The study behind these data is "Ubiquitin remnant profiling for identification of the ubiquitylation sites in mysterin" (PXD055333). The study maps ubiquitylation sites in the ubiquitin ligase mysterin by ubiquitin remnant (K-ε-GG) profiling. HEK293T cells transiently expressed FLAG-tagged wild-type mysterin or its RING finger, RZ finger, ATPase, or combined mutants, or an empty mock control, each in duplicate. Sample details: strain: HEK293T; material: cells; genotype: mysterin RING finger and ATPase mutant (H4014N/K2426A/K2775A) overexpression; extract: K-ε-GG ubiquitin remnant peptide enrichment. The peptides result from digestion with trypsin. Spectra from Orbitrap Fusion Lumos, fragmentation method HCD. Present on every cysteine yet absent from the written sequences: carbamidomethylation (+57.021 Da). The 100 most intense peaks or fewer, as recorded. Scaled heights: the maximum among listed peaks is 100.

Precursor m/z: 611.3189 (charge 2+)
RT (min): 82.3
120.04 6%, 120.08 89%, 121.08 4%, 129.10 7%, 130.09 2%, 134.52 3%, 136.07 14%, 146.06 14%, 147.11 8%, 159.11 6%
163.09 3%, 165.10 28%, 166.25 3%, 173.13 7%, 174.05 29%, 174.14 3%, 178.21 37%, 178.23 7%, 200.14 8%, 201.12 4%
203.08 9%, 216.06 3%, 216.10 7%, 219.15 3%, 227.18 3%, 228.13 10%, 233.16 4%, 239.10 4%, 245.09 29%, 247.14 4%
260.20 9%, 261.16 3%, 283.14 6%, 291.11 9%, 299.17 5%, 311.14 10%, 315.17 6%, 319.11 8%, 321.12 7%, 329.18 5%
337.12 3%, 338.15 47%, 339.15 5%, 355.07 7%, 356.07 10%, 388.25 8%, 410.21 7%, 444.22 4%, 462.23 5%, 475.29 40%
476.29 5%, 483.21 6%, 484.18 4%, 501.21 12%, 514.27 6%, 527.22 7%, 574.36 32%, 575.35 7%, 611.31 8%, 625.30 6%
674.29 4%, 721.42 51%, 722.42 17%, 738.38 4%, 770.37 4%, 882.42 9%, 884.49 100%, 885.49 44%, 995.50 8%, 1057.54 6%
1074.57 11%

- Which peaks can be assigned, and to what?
  120.08 → imm(F)
121.08 → imm(F) isotope
129.10 → y1-H2O+
130.09 → y1-NH3+
136.07 → imm(Y)
147.11 → y1+
216.10 → internal SQ
219.15 → internal FV-CO
247.14 → internal FV
260.20 → y2+
283.14 → internal YF-CO
311.14 → internal YF
315.17 → internal VSQ
329.18 → internal SQL
338.15 → b2+
339.15 → b2+ isotope
388.25 → y3+
410.21 → internal YFV
462.23 → internal FVSQ
475.29 → y4+
476.29 → y4+ isotope
501.21 → b3+
574.36 → y5+
721.42 → y6+
722.42 → y6+ isotope
884.49 → y7+
885.49 → y7+ isotope
1057.54 → y8-NH3+
1074.57 → y8+

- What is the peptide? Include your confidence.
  {"FW(kyn)YFVSQLK": 0.90}

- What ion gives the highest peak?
  m/z 884.49 is due to y7+, that is, the last 7 residues (YFVSQLK), charge 1+.

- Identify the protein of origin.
  Large ribosomal subunit protein eL20 (RPL18A, Q02543), residues 44 to 52.